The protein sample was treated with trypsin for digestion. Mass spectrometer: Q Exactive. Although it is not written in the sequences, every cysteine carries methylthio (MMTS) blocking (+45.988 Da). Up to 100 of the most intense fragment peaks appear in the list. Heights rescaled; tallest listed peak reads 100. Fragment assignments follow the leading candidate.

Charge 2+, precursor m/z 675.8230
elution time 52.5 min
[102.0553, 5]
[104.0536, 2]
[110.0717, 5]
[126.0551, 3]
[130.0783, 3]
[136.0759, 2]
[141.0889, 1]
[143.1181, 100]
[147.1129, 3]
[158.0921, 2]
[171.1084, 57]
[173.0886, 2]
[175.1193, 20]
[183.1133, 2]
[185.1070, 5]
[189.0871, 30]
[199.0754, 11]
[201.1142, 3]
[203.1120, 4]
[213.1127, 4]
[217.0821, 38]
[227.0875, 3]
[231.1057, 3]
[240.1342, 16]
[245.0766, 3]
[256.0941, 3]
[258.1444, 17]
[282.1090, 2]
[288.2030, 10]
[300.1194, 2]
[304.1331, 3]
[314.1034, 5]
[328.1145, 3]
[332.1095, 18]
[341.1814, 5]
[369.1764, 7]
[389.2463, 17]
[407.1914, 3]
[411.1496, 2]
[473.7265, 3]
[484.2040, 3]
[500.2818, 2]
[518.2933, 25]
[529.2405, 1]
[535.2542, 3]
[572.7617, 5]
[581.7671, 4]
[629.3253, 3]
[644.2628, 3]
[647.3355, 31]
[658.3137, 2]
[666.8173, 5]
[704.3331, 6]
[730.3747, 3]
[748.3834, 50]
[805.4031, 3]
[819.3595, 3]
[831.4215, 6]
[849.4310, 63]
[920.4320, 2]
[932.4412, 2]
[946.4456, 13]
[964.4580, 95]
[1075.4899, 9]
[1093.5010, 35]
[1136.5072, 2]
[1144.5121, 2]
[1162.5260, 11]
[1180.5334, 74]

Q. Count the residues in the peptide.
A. It has 12 residues.

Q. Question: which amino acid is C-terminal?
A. Arginine, R.

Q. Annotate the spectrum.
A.
- immonium E, 102.0553
- a2, 143.1181
- y1-NH3, 158.0921
- y1, 175.1193
- int. SE-CO, 189.0871
- int. SE, 217.0821
- b3-H2O, 240.1342
- int. ED, 245.0766
- b3, 258.1444
- y2, 288.2030
- int. SED, 332.1095
- b4-H2O, 369.1764
- y3, 389.2463
- y8-H2O++, 473.7265
- b5-H2O, 484.2040
- y4-H2O, 500.2818
- y4, 518.2933
- y10-H2O++, 581.7671
- y5-H2O, 629.3253
- y5, 647.3355
- prec-H2O++, 666.8173
- y6-H2O, 730.3747
- y6, 748.3834
- y7-H2O, 831.4215
- y7, 849.4310
- y8-H2O, 946.4456
- y8, 964.4580
- y9-H2O, 1075.4899
- y9, 1093.5010
- y10-H2O, 1162.5260
- y10, 1180.5334

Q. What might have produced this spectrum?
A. {"GLSEDTTEETLR": "99%"}

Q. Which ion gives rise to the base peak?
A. Identity of m/z 143.1181: a2 - the first 2 residues (GL), charge 1+, minus CO.

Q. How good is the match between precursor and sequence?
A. Error +0.3 ppm vs. calculated m/z 675.8228.

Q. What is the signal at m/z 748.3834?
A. The ion y6 accounts for m/z 748.3834: the last 6 residues (TEETLR), charge 1+.

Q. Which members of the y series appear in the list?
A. y1, y2, y3, y4, y5, y6, y7, y8, y9 and y10.